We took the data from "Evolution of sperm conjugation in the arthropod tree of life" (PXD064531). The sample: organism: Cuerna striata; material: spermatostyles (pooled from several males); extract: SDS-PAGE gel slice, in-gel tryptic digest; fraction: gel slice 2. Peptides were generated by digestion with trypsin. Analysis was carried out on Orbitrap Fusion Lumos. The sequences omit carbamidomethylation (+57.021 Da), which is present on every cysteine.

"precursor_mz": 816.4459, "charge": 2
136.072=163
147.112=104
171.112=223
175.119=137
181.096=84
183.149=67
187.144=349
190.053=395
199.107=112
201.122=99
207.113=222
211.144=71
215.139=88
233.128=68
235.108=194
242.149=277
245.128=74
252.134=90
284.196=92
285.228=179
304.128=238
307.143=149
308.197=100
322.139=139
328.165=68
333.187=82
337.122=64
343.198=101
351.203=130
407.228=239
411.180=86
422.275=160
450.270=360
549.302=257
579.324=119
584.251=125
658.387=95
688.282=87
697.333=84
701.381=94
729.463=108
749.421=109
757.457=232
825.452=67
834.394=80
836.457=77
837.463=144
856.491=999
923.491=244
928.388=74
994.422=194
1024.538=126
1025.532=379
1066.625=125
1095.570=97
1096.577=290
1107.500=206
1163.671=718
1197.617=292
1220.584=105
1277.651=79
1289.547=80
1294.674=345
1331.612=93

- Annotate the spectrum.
  147.11 (y1) | 407.23 (y3) | 856.49 (y8) | 1066.63 (y10) | 1163.67 (y11) | 235.11 (b2) | 322.14 (b3) | 304.13 (b3-H2O) | 207.11 (a2) | 308.20 (internal-PPI) | 351.20 (internal-PPVG) | 450.27 (internal-PPVGV)

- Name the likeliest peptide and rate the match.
  1. AYSFPPIPPVGVPYK (0.99)
Likely also present: GIIQLLCHLNYCK/2 at m/z 816.42, with 171.11 (b2) | 284.20 (b3) | 307.14 (y2) | 584.25 (y4) | 697.33 (y5) | 834.39 (y6) | 994.42 (y7) | 1107.50 (y8) | 1220.58 (y9)